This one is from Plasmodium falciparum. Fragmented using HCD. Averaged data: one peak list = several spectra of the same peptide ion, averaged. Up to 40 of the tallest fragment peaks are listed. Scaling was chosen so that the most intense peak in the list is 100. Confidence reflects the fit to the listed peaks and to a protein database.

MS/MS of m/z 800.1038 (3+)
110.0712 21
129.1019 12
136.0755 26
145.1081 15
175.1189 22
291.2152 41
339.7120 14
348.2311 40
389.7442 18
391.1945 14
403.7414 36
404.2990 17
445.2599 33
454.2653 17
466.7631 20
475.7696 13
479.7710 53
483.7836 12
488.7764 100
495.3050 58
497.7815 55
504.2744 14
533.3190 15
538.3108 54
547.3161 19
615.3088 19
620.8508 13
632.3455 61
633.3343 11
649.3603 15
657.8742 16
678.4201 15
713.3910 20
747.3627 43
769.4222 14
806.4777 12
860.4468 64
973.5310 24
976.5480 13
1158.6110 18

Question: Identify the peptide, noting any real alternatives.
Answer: (itraq4)-K(itraq4)FNQTSVFGQILDQITDR - very high, 99%

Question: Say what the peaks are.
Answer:
| m/z | ion |
|---|---|
| 488.78 | b6-H2O++ |
| 860.45 | y7 |
| 497.78 | b6++ |
| 538.31 | b7-H2O++ |
| 747.36 | y6 |
| 403.74 | b4++ |
| 445.26 | b5-H2O++ |
| 973.53 | y8 |
| 175.12 | y1 |
| 713.39 | b10++ |
| 615.31 | y5-NH3 |
| 547.32 | b7++ |
| 1158.61 | y10 |
| 454.27 | b5++ |
| 649.36 | b9++ |
| 145.11 | intact tag |
| 678.42 | b3 |
| 391.19 | y3 |
| 504.27 | y4 |
| 339.71 | b3++ |
| 976.55 | b6-H2O |
| 620.85 | b8++ |
| 806.48 | b4 |

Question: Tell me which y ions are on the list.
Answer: y1, y3, y4, y6, y7, y8 and y10.

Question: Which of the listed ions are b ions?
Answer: b3, b4, b5, b6, b7, b8, b9 and b10.